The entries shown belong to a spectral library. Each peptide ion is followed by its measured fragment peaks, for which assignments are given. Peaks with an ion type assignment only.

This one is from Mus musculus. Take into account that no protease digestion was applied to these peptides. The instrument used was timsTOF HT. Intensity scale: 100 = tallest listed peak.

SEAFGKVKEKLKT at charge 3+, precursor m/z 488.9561
m/z: 189.09, ab: 2, ann: a2
m/z: 217.08, ab: 10, ann: b2
m/z: 288.12, ab: 5, ann: b3
m/z: 361.24, ab: 2, ann: y3
m/z: 416.93, ab: 2, ann: y11^3
m/z: 423.28, ab: 2, ann: y7^2
m/z: 432.26, ab: 2, ann: int. FGKV
m/z: 471.33, ab: 2, ann: y4-H2O
m/z: 482.95, ab: 4, ann: precursor-H2O^3
m/z: 487.32, ab: 2, ann: y8^2
m/z: 506.83, ab: 1, ann: y9-H2O^2
m/z: 515.84, ab: 25, ann: y9^2
m/z: 580.36, ab: 4, ann: y10-H2O^2
m/z: 589.37, ab: 33, ann: y10^2
m/z: 615.88, ab: 8, ann: y11-H2O^2
m/z: 618.38, ab: 2, ann: y5
m/z: 624.89, ab: 100, ann: y11^2
m/z: 673.39, ab: 3, ann: b12^2
m/z: 680.41, ab: 5, ann: y12-H2O^2
m/z: 680.91, ab: 6, ann: y12-H2O^2 iso1
m/z: 689.41, ab: 10, ann: y12^2
m/z: 746.48, ab: 3, ann: y6
m/z: 845.55, ab: 3, ann: y7
m/z: 1030.66, ab: 2, ann: y9
Probability correct: 99%